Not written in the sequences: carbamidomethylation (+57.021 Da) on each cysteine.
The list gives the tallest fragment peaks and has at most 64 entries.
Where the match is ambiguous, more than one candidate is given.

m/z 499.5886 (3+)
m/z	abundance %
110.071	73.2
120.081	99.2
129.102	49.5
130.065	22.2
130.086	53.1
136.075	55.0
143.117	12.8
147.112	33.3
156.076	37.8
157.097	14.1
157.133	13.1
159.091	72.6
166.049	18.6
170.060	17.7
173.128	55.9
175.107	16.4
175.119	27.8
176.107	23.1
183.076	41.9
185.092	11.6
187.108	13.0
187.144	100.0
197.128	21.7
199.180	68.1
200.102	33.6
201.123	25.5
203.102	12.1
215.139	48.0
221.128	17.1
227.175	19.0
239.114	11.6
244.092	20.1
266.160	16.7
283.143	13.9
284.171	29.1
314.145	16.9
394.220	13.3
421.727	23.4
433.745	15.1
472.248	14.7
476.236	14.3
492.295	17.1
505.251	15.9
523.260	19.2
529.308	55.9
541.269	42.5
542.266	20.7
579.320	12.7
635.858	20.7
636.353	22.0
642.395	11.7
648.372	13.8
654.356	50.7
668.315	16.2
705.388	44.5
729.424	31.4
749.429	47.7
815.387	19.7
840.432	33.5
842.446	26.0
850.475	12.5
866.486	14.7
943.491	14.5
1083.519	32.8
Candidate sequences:
  AQTLDQWLEQHK (99%)
Modifications: none; Molecular formula: C66H101N19O21; Calculated monoisotopic mass: 1495.7419 Da; Precursor mass error: +1.4 ppm; Cleavages seen: 7 of 11; Protein match: NmrA-like family domain-containing protein 1 (Nmral1, Q8K2T1); Taxon: Mus musculus; Measured neutral mass: 1495.744 Da
Labelled peaks: 110.071 imm H | 129.102 y1-H2O | 130.086 y1-NH3 | 147.112 y1 | 159.091 imm W | 183.076 b2-NH3 | 200.102 b2 | 266.160 y2-H2O | 283.143 b3-H2O | 284.171 y2 | 394.220 y3-H2O | 476.236 y7-NH3(2+) | 523.260 y4-H2O | 541.269 y4 | 542.266 y8(2+) | 654.356 y5 | 840.432 y6 | 1083.519 y8

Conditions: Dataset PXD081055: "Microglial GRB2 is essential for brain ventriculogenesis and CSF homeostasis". The specimen is from Mus musculus. The study asks how loss of the adaptor protein GRB2 in microglia affects brain development and cerebrospinal fluid homeostasis. Whole brains from control (Grb2 fl/fl) mice and hydrocephalic mice with microglia-specific Grb2 deletion (Cx3cr1-Cre Grb2 fl/fl) were compared by label-free proteomics. Sample details: material: whole brain; genotype: microglia-specific Grb2 knockout (Cx3cr1-Cre Grb2 fl/fl); health: hydrocephalus. Protease used: trypsin. MS2 spectra: HCD, acquired on Q Exactive Plus.